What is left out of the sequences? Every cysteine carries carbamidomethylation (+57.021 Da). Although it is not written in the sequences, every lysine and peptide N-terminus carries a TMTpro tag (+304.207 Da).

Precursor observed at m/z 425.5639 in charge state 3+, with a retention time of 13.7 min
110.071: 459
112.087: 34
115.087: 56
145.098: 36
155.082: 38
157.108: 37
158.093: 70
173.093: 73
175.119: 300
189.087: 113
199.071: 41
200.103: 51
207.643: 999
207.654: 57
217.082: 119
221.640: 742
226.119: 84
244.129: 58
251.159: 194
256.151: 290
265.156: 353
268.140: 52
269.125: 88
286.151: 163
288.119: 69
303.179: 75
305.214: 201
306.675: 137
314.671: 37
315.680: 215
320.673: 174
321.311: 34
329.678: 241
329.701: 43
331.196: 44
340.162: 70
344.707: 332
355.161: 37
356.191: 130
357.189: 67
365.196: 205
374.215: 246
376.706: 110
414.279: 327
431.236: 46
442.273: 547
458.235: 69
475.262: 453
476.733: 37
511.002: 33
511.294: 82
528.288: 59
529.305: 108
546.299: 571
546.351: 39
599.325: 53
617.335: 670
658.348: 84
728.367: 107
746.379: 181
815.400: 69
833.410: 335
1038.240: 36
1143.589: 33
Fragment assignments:
110.071	imm H
112.087	imm R-17
145.098	int. AT-28
155.082	int. AT-18
157.108	y1-18
158.093	y1-17
173.093	int. AT
175.119	y1
189.087	int. SE-28
199.071	int. SE-18
200.103	int. AQ
217.082	int. SE
221.640	b1^2+
226.119	int. AAT-18
244.129	int. AAT
256.151	b2-18^2+
265.156	b2^2+
286.151	y2-17
288.119	int. SEA
303.179	y2
305.214	intact tag
320.673	b3-18^2+
329.678	b3^2+
356.191	b4-18^2+
357.189	y3-17
365.196	b4^2+
374.215	y3
414.279	a1
442.273	b1
458.235	y4-17
475.262	y4
511.294	b2-18
528.288	y5-18
529.305	b2
546.299	y5
599.325	y6-18
617.335	y6
658.348	b3
728.367	y7-18
746.379	y7
815.400	y8-18
833.410	y8
Proposed peptide: HSEAATAQR
How sure: near certain
Molecular formula: C46[13C]7H88N16[15N]2O18
Mass error: -0.1 ppm
Explained intensity: 75%
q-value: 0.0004
Protein: Heterogeneous nuclear ribonucleoprotein D0 (HNRNPD, Q14103)

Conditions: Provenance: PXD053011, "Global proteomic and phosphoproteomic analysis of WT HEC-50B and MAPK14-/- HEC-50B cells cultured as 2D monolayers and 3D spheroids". The sample originates from Homo sapiens. Sample details: strain: HEC-50B; material: cells; time: 12 days culture; extract: phosphopeptides (Fe-NTA enrichment); mixed conditions: wild type and MAPK14 knockout, 2D monolayer and 3D spheroid; fraction: 2. Proteolysis was carried out with trypsin. Tandem mass spectra were obtained on Orbitrap Exploris 480 by means of HCD fragmentation.